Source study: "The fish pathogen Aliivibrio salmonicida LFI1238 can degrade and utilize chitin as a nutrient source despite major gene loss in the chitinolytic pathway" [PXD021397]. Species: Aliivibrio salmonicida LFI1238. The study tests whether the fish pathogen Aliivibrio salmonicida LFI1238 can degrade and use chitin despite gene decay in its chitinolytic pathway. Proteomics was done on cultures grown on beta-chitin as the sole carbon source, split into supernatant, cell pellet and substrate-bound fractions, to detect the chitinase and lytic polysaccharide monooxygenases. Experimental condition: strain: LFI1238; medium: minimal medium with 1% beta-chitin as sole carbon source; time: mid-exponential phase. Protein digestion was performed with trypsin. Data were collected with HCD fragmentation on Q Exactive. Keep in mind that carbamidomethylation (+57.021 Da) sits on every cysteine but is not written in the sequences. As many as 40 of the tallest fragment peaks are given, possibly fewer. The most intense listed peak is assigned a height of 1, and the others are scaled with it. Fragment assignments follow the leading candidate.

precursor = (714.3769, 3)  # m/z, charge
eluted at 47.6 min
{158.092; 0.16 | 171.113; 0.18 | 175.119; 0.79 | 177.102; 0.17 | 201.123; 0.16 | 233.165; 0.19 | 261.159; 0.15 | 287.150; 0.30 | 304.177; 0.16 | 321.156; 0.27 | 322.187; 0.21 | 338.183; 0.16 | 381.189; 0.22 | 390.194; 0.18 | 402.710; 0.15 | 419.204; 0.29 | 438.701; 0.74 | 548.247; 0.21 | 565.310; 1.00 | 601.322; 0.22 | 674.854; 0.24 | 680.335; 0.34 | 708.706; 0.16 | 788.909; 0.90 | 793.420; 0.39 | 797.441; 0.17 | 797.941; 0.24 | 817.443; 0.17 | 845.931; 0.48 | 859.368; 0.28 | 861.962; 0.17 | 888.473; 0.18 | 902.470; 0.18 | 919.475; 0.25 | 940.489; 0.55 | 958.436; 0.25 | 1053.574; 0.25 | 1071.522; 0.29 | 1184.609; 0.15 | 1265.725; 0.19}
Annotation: y1 at 175.119, y2 at 338.183, y4 at 565.310, y5 at 680.335, y6 at 793.420, y7 at 940.489, y8 at 1053.574, y10 at 1265.725, y13²⁺ at 797.441, y14²⁺ at 861.962, y15²⁺ at 919.475, b2 at 304.177, b3 at 419.204, b4 at 548.247, b6²⁺ at 381.189, b7²⁺ at 438.701, b10²⁺ at 601.322, b11²⁺ at 674.854, b13²⁺ at 788.909, b14²⁺ at 845.931, b15²⁺ at 902.470, y1-NH3 at 158.092, y2-NH3 at 321.156, b2-NH3 at 287.150, b7-NH3 at 859.368, b8-NH3 at 958.436, b9-NH3 at 1071.522, b10-NH3 at 1184.609, precursor-NH3³⁺ at 708.706, internal LF-CO at 233.165, internal LF at 261.159, y13²⁺ iso1 at 797.941
Likeliest peptide: FRDEGRDVLLFIDNIYR (almost certain, 99%)
Mods: none | Calculated mass: 2140.1065 Da | Mass error: +1.1 ppm | Matched intensity: 88% | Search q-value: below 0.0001 | From protein: ATP synthase subunit beta (atpD, B6EHG4) | Protein's organism: Aliivibrio salmonicida | Observed mass: 2140.109 Da | Order not shown by the fragments: F1-R2, G5-R6, V8-L9